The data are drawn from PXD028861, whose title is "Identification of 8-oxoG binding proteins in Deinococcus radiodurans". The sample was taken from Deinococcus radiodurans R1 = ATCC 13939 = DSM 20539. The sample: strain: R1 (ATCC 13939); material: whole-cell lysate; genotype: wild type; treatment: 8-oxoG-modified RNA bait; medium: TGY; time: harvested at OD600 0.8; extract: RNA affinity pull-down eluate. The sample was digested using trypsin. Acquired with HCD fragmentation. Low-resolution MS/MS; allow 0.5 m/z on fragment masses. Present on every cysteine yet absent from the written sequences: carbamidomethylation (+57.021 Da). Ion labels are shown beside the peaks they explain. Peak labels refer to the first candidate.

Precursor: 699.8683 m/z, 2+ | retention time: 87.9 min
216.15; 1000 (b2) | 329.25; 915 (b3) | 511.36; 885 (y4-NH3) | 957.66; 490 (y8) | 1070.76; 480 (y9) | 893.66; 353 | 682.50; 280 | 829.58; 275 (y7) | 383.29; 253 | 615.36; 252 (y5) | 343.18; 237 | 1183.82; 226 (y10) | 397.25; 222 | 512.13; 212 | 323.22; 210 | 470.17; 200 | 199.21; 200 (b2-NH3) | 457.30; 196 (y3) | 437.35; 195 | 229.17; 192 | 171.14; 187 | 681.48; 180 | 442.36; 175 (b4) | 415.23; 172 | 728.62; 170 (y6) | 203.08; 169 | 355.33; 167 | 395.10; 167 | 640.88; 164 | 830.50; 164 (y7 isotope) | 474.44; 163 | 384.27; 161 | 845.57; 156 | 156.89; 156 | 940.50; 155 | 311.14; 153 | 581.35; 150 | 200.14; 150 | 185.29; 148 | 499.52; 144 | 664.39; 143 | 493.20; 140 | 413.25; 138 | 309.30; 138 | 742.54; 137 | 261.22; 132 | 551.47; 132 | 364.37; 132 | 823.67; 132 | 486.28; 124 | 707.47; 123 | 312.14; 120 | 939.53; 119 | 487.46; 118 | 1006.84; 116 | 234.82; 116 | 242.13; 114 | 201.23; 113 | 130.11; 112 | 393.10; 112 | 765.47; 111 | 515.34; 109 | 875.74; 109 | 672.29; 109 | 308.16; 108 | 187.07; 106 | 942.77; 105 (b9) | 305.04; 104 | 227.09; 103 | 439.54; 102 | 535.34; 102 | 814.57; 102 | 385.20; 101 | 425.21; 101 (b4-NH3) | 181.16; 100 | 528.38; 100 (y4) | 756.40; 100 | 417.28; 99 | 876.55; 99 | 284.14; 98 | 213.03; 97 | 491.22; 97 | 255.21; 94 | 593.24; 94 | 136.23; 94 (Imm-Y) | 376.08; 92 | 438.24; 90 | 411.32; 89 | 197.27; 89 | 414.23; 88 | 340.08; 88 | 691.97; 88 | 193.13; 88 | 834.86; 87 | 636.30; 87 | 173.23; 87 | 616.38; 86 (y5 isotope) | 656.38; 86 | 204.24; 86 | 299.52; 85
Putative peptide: TNLLQTISAM(ox)YK
Certainty: 99%
Alternative assignments: none close
Modifications: oxidation on M10 | Formula: C61H103N15O20S | Mass error: -0.3 ppm | Matched intensity: 35% | Backbone bonds with an ion: 8 of 11 | Neutral mass: 1397.722 Da | Residues whose order the peaks leave open: T1-N2, M10-K12